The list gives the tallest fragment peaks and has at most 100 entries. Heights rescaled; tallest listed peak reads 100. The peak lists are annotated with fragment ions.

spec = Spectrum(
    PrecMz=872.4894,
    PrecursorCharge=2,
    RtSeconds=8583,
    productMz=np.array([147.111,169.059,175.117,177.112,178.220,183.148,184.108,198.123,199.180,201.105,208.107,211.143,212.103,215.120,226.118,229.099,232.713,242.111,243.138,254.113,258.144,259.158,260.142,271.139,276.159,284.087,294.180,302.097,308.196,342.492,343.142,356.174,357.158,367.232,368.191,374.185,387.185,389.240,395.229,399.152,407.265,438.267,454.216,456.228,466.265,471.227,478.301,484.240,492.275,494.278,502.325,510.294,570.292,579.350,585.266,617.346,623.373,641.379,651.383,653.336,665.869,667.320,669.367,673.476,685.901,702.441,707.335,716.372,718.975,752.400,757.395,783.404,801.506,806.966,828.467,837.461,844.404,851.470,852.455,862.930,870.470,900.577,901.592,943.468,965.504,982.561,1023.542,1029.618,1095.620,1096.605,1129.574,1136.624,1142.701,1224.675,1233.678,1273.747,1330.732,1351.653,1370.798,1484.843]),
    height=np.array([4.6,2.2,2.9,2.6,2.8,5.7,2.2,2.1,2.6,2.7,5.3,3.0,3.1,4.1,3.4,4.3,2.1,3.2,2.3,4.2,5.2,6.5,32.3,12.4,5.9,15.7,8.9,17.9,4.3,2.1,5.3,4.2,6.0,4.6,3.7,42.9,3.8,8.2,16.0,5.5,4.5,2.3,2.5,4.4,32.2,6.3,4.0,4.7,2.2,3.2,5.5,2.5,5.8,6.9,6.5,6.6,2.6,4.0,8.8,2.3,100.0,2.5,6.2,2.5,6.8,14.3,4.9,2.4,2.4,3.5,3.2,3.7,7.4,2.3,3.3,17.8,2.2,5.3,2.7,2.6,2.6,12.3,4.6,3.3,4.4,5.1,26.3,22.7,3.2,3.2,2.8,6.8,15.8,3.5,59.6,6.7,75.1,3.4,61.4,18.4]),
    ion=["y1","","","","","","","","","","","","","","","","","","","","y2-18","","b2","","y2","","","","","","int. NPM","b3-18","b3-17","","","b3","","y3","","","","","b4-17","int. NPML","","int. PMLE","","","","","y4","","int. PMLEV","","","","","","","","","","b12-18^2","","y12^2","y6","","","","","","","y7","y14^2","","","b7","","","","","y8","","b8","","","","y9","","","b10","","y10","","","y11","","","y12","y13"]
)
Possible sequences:
* MKNPMLEVVSLLLEK: high
Theoretical neutral mass: 1742.9675 Da | Precursor mass error: -1.8 ppm | Explained intensity: 35% | From protein: Lecithin retinol acyltransferase (LRAT, O95237) | Location: 1-15 | Species: Homo sapiens

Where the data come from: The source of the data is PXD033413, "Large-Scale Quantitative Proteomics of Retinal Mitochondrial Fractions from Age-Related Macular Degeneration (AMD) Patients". Sample from Homo sapiens. Sample conditions: material: retinal pigment epithelium, organelle-enriched fraction; clinical group: no AMD (Minnesota Grading System stage 1). Digested with trypsin. Instrument = Orbitrap Fusion Lumos.